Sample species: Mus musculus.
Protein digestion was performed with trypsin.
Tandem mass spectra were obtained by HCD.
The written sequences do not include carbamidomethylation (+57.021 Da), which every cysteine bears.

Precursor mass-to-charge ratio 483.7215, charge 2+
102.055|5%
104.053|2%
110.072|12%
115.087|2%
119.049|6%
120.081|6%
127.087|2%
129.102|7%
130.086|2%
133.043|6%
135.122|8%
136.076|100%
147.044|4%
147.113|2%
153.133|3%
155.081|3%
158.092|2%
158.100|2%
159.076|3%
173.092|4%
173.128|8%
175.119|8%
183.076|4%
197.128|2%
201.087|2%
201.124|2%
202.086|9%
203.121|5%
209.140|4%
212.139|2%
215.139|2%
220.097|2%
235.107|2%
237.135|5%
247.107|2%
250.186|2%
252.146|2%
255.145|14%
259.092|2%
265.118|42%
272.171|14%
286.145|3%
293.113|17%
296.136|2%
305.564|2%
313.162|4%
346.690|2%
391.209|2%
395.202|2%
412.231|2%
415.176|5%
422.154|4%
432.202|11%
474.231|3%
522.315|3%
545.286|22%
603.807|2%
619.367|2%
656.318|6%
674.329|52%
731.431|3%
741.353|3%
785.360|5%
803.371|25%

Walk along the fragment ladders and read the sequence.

Taking the precursor at m/z 483.7215 with its charge of 2+, we get a neutral mass of 965.428 Da.

y series, C-terminal residue first, counted from water plus a proton (19.018):
y1 175.119: +156.101 = R
y2 272.171: +97.052 = P
y3 432.202: +160.031 = C(+57.02)
y4 545.286: +113.084 = L/I
y5 674.329: +129.043 = E
y6 803.371: +129.042 = E
Beyond the last y ion, up to the whole peptide (MH+): 163.06 = Y

Series: b; read from: N-terminus; start: a proton (1.007):
b2 293.113: +292.106 = possibly E + Y (order not shown)
b3 422.154: +129.041 = E

Match = YEELCPR, mass (calc.) = 965.428 Da. Telling L from I takes more than these masses.

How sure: 0.99
Fragment annotation:
ion	m/z
immonium Y	136.08
y5	674.33
a2	265.12
y6	803.37
y4	545.29
b2	293.11
y2	272.17
y2-NH3	255.15
y3	432.20
y1	175.12
y5-H2O	656.32
immonium C(cam)	133.04
immonium E	102.06
y6-H2O	785.36
y3-NH3	415.18
b3	422.15
internal-EE	259.09
y1-NH3	158.09